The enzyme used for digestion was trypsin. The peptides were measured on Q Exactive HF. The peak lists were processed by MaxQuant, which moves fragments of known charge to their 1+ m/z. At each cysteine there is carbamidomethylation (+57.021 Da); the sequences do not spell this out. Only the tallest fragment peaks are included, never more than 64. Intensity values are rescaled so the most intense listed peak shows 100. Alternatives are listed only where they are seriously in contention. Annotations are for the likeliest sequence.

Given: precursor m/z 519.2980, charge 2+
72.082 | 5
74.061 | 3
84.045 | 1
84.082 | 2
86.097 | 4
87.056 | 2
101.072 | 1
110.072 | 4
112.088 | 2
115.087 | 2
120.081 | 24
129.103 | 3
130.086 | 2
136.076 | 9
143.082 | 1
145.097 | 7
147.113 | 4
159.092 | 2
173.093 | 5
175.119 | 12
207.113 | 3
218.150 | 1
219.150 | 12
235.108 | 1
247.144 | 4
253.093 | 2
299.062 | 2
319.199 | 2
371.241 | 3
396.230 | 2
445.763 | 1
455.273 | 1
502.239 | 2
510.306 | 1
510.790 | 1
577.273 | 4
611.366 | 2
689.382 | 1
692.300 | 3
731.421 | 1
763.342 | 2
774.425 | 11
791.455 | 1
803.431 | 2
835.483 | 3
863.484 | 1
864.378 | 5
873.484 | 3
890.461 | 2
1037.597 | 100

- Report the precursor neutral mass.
  Neutral mass: 1036.581 Da; formula: (m/z − 1.00728) × 2.

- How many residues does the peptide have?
  A total of 8 residues.

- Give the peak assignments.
  y1 +R: 175.12
y3 +PV: 371.24
y6 +YTR: 791.46
y6^2+: 396.23
y7^2+ +V: 445.76
b2 +FV: 247.14
b7: 863.48
y5-17: 611.37
y6-17: 774.43
a2: 219.15
a7: 835.48
parent-17^2+: 510.79
parent: 1037.60
imm(V): 72.08
imm(T): 74.06
imm(R-17): 112.09
imm(F): 120.08
imm(Y): 136.08

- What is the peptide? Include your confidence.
  1. FVYTRPVR: 90%